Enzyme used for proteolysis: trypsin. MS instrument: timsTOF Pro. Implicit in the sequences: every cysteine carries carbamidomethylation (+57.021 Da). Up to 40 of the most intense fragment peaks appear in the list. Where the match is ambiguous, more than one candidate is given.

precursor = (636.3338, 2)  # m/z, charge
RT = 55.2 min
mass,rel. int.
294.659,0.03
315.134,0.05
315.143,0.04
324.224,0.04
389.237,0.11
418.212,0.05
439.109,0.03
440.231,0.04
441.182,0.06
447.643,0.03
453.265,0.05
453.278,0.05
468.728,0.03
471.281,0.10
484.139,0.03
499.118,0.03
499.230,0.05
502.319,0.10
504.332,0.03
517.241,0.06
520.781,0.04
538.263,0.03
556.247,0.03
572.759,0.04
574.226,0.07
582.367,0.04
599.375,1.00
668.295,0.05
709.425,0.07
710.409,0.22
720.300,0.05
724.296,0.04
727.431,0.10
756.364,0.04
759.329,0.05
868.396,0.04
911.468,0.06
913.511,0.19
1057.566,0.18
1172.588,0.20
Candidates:
1. VDGSWQPLLEK [0.99]
Monoisotopic mass: 1270.6558 Da | Matched intensity: 66% | Bonds covered: 7 of 10 | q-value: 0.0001 | Source protein: Uncharacterized protein LOC113055013 (LOC113055013, A0A6P6KWN1) | Location: 208-218 | Precursor neutral mass: 1270.653 Da
Annotated peaks: 389.237 = y3 | 502.319 = y4 | 599.375 = y5 | 727.431 = y6 | 913.511 = y7 | 1057.566 = y9 | 1172.588 = y10 | 709.425 = y6-18 | 710.409 = y6-17 | 315.143 = int(WQ) | 324.224 = int(PLL) | 453.265 = int(PLLE) | 499.230 = int(SWQP)